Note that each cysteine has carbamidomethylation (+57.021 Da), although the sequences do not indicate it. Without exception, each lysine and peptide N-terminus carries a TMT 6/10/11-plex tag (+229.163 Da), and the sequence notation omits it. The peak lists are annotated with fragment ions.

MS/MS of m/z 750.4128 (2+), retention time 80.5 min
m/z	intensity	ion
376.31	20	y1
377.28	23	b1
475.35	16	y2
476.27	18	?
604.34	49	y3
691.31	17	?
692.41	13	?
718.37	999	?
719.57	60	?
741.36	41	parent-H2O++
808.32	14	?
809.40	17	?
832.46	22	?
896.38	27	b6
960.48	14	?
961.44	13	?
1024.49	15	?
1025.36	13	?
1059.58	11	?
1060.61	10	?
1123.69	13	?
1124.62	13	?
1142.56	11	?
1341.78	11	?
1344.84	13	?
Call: FVGM[Oxidation]TDEVK
Certainty: very high
Modified residues: oxidation on M4; Calculated monoisotopic mass: 1498.8107 Da; Intensity explained: 12%; Bonds covered: 4 of 8; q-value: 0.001; Protein: Uncharacterized protein (PAPYR_6440, A0ABQ8UF94); Position in protein: 132-140; Termini: one end was not made by the enzyme

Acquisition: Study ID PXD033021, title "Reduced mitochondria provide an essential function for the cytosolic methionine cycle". The sample was sourced from Paratrimastix pyriformis. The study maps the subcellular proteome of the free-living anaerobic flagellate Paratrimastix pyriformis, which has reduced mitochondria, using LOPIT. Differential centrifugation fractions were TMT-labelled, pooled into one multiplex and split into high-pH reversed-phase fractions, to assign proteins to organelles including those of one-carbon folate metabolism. Recorded for this sample: material: cells; tmt channels: differential centrifugation subcellular fractions (LOPIT). Protein cleavage by trypsin. How were the spectra acquired? On Orbitrap Fusion, using CID. Fragment masses are of low resolution, good to about 0.5 m/z.